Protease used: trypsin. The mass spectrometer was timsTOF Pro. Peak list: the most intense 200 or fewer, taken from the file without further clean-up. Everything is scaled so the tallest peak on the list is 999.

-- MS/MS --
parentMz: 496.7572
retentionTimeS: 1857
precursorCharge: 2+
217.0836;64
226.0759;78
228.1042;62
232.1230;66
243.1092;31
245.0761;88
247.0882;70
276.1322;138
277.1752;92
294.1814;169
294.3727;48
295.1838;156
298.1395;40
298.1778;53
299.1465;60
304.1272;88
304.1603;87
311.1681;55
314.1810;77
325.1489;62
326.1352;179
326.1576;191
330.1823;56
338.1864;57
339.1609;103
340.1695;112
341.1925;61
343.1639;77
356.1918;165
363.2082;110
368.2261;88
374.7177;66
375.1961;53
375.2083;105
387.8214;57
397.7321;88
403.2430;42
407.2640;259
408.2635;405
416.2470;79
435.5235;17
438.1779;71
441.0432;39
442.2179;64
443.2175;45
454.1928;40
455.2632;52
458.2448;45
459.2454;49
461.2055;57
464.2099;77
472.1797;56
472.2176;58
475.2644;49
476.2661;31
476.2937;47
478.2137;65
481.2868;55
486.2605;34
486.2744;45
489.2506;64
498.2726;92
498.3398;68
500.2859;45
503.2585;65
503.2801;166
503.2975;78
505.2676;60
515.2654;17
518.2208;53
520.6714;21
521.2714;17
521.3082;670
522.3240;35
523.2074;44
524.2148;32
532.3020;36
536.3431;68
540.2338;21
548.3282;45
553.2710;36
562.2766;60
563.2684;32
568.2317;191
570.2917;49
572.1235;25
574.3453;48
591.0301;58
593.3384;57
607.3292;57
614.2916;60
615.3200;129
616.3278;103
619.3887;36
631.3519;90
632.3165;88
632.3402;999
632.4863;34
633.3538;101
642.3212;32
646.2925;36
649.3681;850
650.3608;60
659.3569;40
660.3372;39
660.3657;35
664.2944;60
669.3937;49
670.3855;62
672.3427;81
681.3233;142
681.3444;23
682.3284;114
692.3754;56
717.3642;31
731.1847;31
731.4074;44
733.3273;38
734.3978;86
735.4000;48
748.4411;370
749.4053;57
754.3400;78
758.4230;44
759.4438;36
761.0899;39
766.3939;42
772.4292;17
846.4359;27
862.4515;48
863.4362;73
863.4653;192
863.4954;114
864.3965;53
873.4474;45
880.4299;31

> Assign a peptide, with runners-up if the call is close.
EDVQNLFK
Posterior probability: 99%

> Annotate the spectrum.
217.0836 -> a2, 243.1092 -> QN internal, 245.0761 -> b2, 294.1814 -> y2, 326.1352 -> b3-H2O, 343.1639 -> DVQ internal, 356.1918 -> QNL internal, 374.7177 -> y6(2+), 407.2640 -> y3, 454.1928 -> b4-H2O, 455.2632 -> VQNL internal, 503.2585 -> QNLF internal, 503.2975 -> y4-H2O, 521.3082 -> y4, 568.2317 -> b5-H2O, 632.3402 -> y5-NH3, 649.3681 -> y5, 681.3233 -> b6-H2O, 682.3284 -> b6-H2O M+1, 731.4074 -> y6-NH3, 748.4411 -> y6, 846.4359 -> y7-NH3, 863.4653 -> y7

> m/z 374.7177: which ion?
The ion y6(2+) accounts for m/z 374.7177: the last 6 residues (VQNLFK), charge 2+.

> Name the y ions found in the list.
y2, y3, y4, y5, y6 and y7.

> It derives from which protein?
Putative binding protein BruAb2_0484 (BruAb2_0484, Q578M8), residues 246 to 253.

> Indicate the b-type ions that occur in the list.
b2.